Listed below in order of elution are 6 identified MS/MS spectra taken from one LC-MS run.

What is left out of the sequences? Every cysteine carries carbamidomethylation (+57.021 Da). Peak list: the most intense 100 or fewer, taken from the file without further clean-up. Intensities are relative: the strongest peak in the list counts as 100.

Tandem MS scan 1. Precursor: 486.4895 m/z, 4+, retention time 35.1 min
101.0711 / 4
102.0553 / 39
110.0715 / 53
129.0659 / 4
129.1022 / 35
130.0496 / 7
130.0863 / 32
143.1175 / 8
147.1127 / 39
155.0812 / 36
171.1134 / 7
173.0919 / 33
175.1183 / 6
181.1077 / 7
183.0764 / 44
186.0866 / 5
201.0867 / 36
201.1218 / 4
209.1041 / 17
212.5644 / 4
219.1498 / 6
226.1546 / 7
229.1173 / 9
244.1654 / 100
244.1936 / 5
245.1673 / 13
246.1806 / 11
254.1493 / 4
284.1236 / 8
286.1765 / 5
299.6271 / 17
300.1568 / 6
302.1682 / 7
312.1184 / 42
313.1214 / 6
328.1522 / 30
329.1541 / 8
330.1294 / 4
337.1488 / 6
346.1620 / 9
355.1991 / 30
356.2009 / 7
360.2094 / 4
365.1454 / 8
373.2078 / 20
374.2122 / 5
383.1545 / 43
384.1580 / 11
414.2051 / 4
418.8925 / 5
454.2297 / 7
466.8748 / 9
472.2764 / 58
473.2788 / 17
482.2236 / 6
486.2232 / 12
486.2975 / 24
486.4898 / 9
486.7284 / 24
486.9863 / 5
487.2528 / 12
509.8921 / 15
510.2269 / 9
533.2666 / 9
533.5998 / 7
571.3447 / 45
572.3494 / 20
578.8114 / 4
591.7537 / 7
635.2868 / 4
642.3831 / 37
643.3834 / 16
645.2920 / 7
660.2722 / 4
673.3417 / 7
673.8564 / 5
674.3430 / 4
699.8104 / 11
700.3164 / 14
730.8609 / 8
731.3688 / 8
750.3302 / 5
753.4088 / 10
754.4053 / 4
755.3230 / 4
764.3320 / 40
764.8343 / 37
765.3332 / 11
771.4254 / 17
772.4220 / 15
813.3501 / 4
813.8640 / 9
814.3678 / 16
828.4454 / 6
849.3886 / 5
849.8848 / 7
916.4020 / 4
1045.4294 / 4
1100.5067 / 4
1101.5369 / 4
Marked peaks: 147.1127 y1, 246.1806 y2, 673.3417 y12^2, 730.8609 y13^2, 533.2666 y14^3, 209.1041 b2, 346.1620 b3, 299.6271 b5^2, 635.2868 b11^2, 699.8104 b12^2, 466.8748 b12^3, 764.3320 b13^2, 509.8921 b13^3, 813.8640 b14^2, 849.3886 b15^2, 129.1022 y1-H2O, 130.0863 y1-NH3, 328.1522 b3-H2O, 750.3302 b7-H2O, 755.3230 b13-H2O^2, 181.1077 a2, 482.2236 precursor-NH3^4, 486.4898 precursor^4, 300.1568 int. EVA, 102.0553 imm. E, 110.0715 imm. H, 329.1541 b3-H2O M+1, 510.2269 b13^3 M+1, 533.5998 y14^3 M+1, 700.3164 b12^2 M+1, 731.3688 y13^2 M+1, 764.8343 b13^2 M+1, 765.3332 b13^2 M+2, 814.3678 b14^2 M+1, 849.8848 b15^2 M+1
Proposed peptide: HAHHDLGRESEEEVAVK
Estimated probability: 0.99
Bond coverage: 10 of 16
Source protein: Histidine rich calcium binding protein (Hrc, G5E8J6)
Protein's organism: Mus musculus
Neutral mass: 1941.929 Da
Looks chimeric with: EAEAVVEPK, 2+, precursor 486.26. Ions: 201.0867 b2, 244.1654 y2, 330.1294 b3, 373.2078 y3, 472.2764 y4, 571.3447 y5, 642.3831 y6, 771.4254 y7

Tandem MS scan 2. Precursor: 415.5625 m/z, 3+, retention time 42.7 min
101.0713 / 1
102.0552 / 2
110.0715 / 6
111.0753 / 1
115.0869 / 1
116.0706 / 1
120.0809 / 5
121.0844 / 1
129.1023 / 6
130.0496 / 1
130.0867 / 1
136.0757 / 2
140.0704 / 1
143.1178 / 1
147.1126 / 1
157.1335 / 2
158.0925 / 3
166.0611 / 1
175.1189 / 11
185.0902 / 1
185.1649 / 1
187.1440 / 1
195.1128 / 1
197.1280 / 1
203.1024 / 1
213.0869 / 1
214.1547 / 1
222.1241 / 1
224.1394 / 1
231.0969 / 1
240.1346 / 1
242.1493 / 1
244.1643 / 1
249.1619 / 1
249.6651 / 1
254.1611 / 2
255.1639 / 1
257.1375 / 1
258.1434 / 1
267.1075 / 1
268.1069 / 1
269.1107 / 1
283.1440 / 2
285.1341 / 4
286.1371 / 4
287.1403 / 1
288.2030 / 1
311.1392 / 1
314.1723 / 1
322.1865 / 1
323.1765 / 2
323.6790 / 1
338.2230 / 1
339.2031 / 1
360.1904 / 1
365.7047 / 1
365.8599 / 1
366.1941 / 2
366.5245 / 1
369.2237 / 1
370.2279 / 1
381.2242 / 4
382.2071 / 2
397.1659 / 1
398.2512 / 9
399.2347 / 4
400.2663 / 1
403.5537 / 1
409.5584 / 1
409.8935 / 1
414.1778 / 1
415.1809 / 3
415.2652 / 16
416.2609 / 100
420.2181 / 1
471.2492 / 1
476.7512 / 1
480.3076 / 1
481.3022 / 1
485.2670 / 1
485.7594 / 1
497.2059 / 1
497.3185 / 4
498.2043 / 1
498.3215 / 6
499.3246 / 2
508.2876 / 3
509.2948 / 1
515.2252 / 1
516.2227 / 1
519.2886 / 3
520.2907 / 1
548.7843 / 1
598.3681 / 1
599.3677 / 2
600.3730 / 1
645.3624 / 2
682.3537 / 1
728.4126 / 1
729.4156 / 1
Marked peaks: 175.1189 y1, 322.1865 y2, 508.2876 y4, 323.1765 y5^2, 258.1434 b2, 158.0925 y1-NH3, 314.1723 y5-H2O^2, 485.2670 y8-H2O^2, 485.7594 y8-NH3^2, 240.1346 b2-H2O, 185.0902 b3-NH3^2, 102.0552 a1, 409.5584 precursor-H2O^3, 101.0713 imm. Q, 110.0715 imm. H, 120.0809 imm. F, 111.0753 imm. H M+1, 121.0844 imm. F M+1, 323.6790 y5^2 M+1, 409.8935 precursor-H2O^3 M+1, 509.2948 y4 M+1
Proposed peptide: EKQTIHSVFR
Estimated probability: 0.99
Bond coverage: 5 of 9
Source protein: ATP-binding cassette sub-family D member 3 (Abcd3, P55096)
Protein's organism: Mus musculus
Neutral mass: 1243.666 Da

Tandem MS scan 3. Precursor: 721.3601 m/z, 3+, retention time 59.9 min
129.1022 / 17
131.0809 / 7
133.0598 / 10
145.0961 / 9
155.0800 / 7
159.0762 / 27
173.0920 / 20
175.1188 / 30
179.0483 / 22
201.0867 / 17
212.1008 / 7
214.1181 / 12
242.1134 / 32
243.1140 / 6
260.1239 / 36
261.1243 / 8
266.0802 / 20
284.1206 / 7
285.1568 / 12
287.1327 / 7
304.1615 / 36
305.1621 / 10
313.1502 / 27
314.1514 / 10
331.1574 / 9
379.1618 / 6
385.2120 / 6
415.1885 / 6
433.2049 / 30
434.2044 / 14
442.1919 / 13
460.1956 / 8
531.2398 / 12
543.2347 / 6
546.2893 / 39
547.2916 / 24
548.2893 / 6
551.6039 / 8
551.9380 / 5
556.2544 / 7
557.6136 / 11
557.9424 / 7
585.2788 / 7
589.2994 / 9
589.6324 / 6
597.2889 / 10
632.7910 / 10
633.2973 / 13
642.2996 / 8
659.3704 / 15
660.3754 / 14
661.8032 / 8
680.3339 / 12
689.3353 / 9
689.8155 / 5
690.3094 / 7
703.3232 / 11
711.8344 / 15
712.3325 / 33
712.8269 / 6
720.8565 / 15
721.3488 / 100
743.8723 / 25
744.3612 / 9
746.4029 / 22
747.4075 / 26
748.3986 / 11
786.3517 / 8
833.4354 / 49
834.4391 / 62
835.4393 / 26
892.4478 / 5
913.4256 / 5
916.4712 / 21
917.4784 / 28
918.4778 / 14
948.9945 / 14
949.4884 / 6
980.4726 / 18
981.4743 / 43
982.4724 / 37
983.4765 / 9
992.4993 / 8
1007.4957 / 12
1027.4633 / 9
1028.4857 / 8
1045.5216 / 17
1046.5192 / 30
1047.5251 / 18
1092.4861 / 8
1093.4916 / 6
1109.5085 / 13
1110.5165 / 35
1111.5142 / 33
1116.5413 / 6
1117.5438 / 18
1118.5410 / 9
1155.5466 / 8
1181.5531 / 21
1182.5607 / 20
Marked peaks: 179.0483 y1, 266.0802 y2, 379.1618 y3, 1007.4957 y9, 385.2120 b3, 597.2889 b5, 913.4256 b8, 1027.4633 b9, 1155.5466 b10, 743.8723 b13^2, 892.4478 b16^2, 948.9945 b17^2, 992.4993 b18^2, 721.3488 precursor^3, 949.4884 b17^2 M+1
Proposed peptide: VERPDSQTNKPPHPSLLSC
Estimated probability: 0.90
Bond coverage: 9 of 18
Source protein: ATPase family AAA domain-containing protein 3A (Atad3a, Q925I1)
Protein's organism: Mus musculus
Neutral mass: 2161.058 Da

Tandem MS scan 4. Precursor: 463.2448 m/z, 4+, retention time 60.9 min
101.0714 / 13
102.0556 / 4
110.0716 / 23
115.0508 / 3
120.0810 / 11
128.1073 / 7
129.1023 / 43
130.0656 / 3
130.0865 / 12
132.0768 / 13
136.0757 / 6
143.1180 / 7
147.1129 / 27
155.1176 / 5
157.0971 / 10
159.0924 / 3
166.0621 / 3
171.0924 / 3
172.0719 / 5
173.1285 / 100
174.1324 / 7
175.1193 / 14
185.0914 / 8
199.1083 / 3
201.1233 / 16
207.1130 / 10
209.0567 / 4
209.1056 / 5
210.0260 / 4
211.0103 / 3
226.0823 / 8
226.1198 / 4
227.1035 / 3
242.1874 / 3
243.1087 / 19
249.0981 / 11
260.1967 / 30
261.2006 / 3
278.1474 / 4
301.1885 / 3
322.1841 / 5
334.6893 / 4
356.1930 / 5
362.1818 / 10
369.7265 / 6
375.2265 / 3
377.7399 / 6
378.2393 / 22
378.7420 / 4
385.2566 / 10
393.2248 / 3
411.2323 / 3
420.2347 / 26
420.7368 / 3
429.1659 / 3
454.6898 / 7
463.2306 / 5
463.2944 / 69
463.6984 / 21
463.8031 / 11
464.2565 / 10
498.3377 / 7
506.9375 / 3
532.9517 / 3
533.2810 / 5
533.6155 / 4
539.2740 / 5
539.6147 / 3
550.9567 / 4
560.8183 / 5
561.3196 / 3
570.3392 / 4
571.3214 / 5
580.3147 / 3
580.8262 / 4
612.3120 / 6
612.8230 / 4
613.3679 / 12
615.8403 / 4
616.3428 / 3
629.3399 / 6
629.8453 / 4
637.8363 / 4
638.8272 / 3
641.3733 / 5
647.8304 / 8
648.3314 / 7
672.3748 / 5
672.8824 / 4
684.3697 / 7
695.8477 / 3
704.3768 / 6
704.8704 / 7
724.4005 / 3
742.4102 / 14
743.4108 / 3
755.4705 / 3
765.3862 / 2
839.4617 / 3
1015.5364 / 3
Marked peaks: 147.1129 y1, 260.1967 y2, 375.2265 y3, 765.3862 y6, 1015.5364 y8, 612.3120 y10^2, 647.8304 y11^2, 704.3768 y12^2, 201.1233 b2, 129.1023 y1-H2O, 130.0865 y1-NH3, 242.1874 y2-H2O, 580.3147 y10-CH4SO^2, 638.8272 y11-H2O^2, 672.3748 y12-CH4SO^2, 695.8477 y12-NH3^2, 539.2740 b5-NH3, 173.1285 a2, 356.1930 int. NQL, 393.2248 int. LAHA, 101.0714 imm. Q, 110.0716 imm. H, 174.1324 a2 M+1, 261.2006 y2 M+1, 648.3314 y11^2 M+1, 672.8824 y12-CH4SO^2 M+1
Proposed peptide: TVNQLAHALHM(ox)DKDLK
Estimated probability: 0.99
Bond coverage: 9 of 15
Source protein: Mitofusin-1 (Mfn1, Q811U4)
Protein's organism: Mus musculus
Neutral mass: 1848.950 Da

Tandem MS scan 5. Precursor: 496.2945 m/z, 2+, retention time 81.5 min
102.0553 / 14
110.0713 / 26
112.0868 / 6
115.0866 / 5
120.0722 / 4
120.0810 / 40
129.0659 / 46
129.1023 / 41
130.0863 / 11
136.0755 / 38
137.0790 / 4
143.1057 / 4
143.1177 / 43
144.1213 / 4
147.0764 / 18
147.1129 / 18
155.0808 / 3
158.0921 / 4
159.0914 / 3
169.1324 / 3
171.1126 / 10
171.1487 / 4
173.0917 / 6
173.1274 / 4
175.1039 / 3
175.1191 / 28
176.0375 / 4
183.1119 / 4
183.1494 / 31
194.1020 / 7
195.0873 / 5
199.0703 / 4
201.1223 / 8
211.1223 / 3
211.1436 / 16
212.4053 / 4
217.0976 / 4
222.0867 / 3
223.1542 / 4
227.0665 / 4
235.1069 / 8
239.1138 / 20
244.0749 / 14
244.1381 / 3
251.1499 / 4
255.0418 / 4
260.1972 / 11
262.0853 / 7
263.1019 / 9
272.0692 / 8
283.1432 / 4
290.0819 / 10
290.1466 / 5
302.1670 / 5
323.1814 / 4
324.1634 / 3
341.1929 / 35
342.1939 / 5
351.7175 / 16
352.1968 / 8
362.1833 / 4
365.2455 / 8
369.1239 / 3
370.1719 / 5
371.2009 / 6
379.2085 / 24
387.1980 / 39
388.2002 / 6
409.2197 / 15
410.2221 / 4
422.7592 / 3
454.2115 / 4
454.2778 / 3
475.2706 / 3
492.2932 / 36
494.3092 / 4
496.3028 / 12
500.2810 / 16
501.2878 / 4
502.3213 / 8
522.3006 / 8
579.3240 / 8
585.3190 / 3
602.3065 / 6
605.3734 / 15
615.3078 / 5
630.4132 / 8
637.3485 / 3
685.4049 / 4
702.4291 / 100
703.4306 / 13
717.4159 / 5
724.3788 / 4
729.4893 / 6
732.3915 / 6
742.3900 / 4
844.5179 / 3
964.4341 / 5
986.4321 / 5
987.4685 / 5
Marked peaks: 147.1129 y1, 260.1972 y2, 502.3213 y4, 630.4132 y5, 729.4893 y6, 365.2455 y6^2, 844.5179 y7, 422.7592 y7^2, 263.1019 b2, 732.3915 b6, 129.1023 y1-H2O, 130.0863 y1-NH3, 235.1069 a2, 102.0553 imm. E, 120.0810 imm. F
Proposed peptide: FDVKIEIK
Estimated probability: 0.90
Bond coverage: 6 of 7
Source protein: Sodium/potassium-transporting ATPase subunit beta-1 (Atp1b1, P14094)
Protein's organism: Mus musculus
Neutral mass: 990.574 Da

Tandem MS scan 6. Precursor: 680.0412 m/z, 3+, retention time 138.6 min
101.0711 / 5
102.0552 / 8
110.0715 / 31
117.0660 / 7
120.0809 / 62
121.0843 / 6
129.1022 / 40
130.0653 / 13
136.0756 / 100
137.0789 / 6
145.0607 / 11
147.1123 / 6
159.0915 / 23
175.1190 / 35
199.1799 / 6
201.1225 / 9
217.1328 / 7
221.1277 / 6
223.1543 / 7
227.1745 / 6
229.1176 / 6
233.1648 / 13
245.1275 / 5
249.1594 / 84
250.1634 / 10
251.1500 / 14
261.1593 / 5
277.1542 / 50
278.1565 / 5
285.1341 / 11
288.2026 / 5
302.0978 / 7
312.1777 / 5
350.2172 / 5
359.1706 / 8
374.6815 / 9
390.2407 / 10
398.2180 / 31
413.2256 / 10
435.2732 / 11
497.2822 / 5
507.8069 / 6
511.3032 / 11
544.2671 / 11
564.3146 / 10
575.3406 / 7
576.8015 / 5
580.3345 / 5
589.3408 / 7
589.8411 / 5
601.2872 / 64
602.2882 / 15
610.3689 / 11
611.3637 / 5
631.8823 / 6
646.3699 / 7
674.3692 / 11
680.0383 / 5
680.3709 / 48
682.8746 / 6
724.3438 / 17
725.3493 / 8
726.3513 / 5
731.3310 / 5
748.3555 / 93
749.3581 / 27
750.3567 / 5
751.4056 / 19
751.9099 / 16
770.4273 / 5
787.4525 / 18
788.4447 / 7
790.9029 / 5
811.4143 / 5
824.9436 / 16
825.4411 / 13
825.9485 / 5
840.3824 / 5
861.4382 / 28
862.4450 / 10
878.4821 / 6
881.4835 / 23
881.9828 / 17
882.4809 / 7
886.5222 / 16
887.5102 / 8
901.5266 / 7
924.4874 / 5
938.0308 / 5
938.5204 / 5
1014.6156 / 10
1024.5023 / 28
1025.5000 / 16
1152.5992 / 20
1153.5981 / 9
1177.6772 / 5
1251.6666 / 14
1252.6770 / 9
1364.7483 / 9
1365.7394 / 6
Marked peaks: 175.1190 y1, 312.1777 y2, 413.2256 y3, 544.2671 y4, 601.2872 y5, 748.3555 y6, 374.6815 y6^2, 861.4382 y7, 1024.5023 y8, 1152.5992 y9, 576.8015 y9^2, 1251.6666 y10, 1364.7483 y11, 682.8746 y11^2, 751.4056 y12^2, 824.9436 y13^2, 881.4835 y14^2, 938.0308 y15^2, 277.1542 b2, 390.2407 b3, 674.3692 b5, 787.4525 b6, 886.5222 b7, 1014.6156 b8, 507.8069 b8^2, 1177.6772 b9, 589.3408 b9^2, 731.3310 y6-NH3, 580.3345 b9-H2O^2, 249.1594 a2, 646.3699 a5, 680.0383 precursor^3, 199.1799 int. LL-CO, 223.1543 int. HL-CO, 227.1745 int. LL, 233.1648 int. LF-CO, 251.1500 int. HL, 261.1593 int. LF, 285.1341 int. FH, 350.2172 int. HLV, 398.2180 int. LFH, 511.3032 int. LLFH, 110.0715 imm. H, 120.0809 imm. F, 136.0756 imm. Y, 121.0843 imm. F M+1, 137.0789 imm. Y M+1, 250.1634 a2 M+1, 278.1565 b2 M+1, 589.8411 b9^2 M+1, 602.2882 y5 M+1, 749.3581 y6 M+1, 750.3567 y6 M+2, 751.9099 y12^2 M+1, 825.4411 y13^2 M+1, 825.9485 y13^2 M+2, 862.4450 y7 M+1, 881.9828 y14^2 M+1, 882.4809 y14^2 M+2, 1025.5000 y8 M+1, 1153.5981 y9 M+1, 1252.6770 y10 M+1
Proposed peptide: YLLFHLVKYIFGMTHR
Estimated probability: 0.99
Bond coverage: 15 of 15
Source protein: NADH dehydrogenase [ubiquinone] 1 alpha subcomplex subunit 9, mitochondrial (Ndufa9, Q9DC69)
Protein's organism: Mus musculus
Neutral mass: 2037.102 Da

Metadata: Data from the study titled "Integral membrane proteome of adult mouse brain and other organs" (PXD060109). The sample was taken from Mus musculus. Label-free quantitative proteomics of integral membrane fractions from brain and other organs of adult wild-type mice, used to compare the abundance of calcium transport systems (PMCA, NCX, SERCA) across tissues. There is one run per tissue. The sample: genotype: wild type; material: heart; extract: integral membrane fraction (carbonate-extracted); time: adult. Peptides were produced with trypsin as the protease.